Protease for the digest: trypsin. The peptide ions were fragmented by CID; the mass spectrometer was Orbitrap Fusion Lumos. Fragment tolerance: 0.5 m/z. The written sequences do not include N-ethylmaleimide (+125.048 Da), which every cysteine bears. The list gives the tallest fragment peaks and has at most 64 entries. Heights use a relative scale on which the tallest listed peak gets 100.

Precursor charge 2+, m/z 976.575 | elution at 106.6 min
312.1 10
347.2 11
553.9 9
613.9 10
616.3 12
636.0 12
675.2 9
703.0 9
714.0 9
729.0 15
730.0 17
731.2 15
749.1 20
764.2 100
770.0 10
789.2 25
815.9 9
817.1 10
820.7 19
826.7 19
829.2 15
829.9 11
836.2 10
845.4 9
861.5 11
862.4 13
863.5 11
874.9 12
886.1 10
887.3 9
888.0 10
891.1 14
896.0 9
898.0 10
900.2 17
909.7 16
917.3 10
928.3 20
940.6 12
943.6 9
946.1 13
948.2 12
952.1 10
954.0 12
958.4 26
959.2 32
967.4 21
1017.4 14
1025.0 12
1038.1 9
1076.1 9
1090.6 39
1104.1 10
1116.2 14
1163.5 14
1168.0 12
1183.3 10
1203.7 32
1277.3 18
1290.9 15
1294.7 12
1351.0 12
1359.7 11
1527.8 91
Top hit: VIVIPAGVSVEVNGATVTVK
Posterior probability: 0.90
PTMs: none | Chemical formula: C88H154N22O27 | Monoisotopic mass: 1951.1354 Da | Explained intensity: 39% | Precursor neutral mass: 1951.135 Da | Residues whose order the peaks leave open: V1-V3, P5-A6, G7-V8, E11-V12, G14-V17, T18-K20
Explained peaks:
mz,ion
312.1,b3+
347.2,y3+
675.2,y7+
731.2,b8-H2O+
749.1,b8+
764.2,y16++
789.2,y8+
836.2,b9+
917.3,b10-H2O+
967.4,prec-H2O++
1017.4,y10+
1116.2,y11+
1163.5,b12+
1203.7,y12+
1359.7,y14+
1527.8,y16+